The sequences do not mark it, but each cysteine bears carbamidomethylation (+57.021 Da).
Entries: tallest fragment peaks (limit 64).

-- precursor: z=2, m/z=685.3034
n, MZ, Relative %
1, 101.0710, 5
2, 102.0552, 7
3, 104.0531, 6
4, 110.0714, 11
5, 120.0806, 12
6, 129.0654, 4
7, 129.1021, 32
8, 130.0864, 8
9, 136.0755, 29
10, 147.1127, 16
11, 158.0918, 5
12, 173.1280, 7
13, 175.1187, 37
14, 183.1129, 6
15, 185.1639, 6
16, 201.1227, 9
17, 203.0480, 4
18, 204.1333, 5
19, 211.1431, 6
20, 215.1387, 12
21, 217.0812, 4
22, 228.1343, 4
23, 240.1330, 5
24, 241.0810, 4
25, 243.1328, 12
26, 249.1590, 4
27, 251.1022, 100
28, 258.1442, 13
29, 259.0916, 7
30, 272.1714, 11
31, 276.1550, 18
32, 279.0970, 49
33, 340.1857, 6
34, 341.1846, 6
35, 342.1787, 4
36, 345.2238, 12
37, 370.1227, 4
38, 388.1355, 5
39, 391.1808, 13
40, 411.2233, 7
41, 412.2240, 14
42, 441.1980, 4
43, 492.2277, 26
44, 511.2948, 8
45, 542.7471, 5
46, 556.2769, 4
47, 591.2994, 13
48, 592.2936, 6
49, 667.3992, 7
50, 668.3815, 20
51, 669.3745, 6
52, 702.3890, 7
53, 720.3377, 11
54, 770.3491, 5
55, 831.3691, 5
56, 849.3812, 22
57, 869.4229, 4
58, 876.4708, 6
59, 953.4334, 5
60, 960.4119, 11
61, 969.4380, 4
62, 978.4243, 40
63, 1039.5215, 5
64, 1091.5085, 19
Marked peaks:
mz,ion
251.10,a2
279.10,b2
978.42,y8
129.10,y1-H2O
136.08,imm(Y)
492.23,y4
849.38,y7
1091.51,y9
276.16,y2
147.11,y1
591.30,y5
258.14,y2-H2O
391.18,y3
215.14,int. IE-CO
243.13,int. IE
720.34,y6
960.41,y8-H2O
201.12,int. VT
130.09,y1-NH3
102.06,imm(E)
259.09,int. EE
173.13,int. VT-CO
183.11,int. VT-H2O
388.14,int. EEE
831.37,y7-H2O
370.12,int. EEE-H2O
217.08,int. TD
241.08,int. EE-H2O
Top candidate: DYIEEEVTDEK (99%)
Monoisotopic mass: 1368.5933 Da; Precursor mass error: -0.7 ppm; Share of listed intensity explained: 65%; Cleavages seen: 9 of 10; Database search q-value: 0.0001; Protein: Rab3 GTPase-activating protein catalytic subunit (Rab3gap1, Q80UJ7)

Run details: The origin of the sample is Mus musculus. Sample details: material: whole brain; genotype: wild type (Grb2 fl/fl control). Proteolytic enzyme: trypsin. The peptide ions were fragmented by HCD; the mass spectrometer was Q Exactive Plus.